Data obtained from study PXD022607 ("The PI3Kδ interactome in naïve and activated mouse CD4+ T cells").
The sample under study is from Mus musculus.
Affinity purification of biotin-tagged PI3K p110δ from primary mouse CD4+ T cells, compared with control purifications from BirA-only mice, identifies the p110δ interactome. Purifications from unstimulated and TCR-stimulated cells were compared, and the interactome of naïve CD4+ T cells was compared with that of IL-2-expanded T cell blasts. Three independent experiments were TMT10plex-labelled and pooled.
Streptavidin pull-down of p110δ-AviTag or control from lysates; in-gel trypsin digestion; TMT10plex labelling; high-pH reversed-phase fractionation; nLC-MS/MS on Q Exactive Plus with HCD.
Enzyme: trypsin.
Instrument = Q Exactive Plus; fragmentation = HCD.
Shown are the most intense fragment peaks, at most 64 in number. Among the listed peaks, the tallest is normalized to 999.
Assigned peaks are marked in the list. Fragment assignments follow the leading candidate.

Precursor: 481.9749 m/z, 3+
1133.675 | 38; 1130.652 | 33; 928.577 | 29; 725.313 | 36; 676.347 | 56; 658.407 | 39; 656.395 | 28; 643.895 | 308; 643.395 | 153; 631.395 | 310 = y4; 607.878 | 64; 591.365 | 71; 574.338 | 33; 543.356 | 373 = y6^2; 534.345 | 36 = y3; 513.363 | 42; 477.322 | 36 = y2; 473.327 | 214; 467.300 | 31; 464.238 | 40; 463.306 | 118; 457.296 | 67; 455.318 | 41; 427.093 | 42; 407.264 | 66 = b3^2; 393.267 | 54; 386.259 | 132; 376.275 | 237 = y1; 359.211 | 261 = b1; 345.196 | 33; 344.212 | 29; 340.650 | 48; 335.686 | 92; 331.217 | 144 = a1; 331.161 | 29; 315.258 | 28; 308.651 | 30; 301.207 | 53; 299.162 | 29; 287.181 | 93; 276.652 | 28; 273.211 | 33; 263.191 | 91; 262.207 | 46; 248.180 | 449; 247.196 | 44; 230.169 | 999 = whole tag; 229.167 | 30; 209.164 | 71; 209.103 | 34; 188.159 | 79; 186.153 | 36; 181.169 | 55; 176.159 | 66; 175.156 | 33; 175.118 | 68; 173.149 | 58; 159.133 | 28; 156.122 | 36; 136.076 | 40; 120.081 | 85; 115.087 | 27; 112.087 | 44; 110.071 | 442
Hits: {"[TMT6plex]-EPK[TMT6plex]PGTK[TMT6plex]": 0.98}
Modifications: a TMT 6/10/11-plex tag on the N-terminus, a TMT 6/10/11-plex tag on K3 and a TMT 6/10/11-plex tag on K7
Precursor error: -2.5 ppm
Explained intensity: 38%
Cleavages seen: 5 of 6
From protein: Cell division cycle-associated protein 2 (Cdca2, Q14B71)
Location: 680-686
Taxon: Mus musculus
Stretches of unproven order: P2-K3